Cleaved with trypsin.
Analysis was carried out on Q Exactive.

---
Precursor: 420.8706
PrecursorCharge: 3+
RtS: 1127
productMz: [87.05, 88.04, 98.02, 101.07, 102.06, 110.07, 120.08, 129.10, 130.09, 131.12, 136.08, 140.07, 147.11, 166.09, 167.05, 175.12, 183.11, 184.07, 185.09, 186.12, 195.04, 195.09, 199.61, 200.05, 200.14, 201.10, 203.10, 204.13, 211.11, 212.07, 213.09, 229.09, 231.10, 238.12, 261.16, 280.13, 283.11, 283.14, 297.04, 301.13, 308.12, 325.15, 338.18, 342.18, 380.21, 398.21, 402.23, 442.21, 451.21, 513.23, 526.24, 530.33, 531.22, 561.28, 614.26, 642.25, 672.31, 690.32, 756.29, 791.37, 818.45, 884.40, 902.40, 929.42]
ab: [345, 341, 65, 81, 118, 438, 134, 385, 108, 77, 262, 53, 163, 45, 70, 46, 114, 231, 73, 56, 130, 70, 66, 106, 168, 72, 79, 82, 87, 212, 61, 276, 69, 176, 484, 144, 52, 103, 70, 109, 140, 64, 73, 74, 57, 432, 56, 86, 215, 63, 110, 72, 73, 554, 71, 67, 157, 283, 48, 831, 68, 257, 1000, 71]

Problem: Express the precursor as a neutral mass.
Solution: That works out to 1259.590 Da: (m/z − 1.00728) × 3.

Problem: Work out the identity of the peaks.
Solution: 902.40 (y8-NH3) | 791.37 (y7) | 561.28 (y5) | 261.16 (y3) | 110.07 (immonium H) | 398.21 (y4) | 129.10 (y1-H2O) | 87.05 (a1) | 690.32 (y6) | 229.09 (b2) | 136.08 (immonium Y) | 451.21 (y8-H2O²⁺) | 212.07 (b2-NH3) | 147.11 (y1) | 672.31 (y6-H2O) | 102.06 (immonium E) | 301.13 (int YH) | 130.09 (y1-NH3) | 204.13 (y2) | 101.07 (immonium Q) | 203.10 (int TE-CO) | 342.18 (b3) | 531.22 (int TEYH) | 201.10 (a2) | 195.09 (int HG) | 231.10 (int TE) | 199.61 (y4²⁺) | 325.15 (b3-NH3) | 213.09 (int TE-H2O) | 380.21 (y4-H2O) | 186.12 (y2-H2O)

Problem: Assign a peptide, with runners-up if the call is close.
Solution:
#1 NNIQTEYHGGK - 99%

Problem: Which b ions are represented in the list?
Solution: b2 and b3.

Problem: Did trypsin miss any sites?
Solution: No.

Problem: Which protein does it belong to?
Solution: FG-GAP repeat protein (TPHV1_20059, A0A0B7GVG0, Treponema phagedenis), residues 56 to 66 (shared; other genes: 1).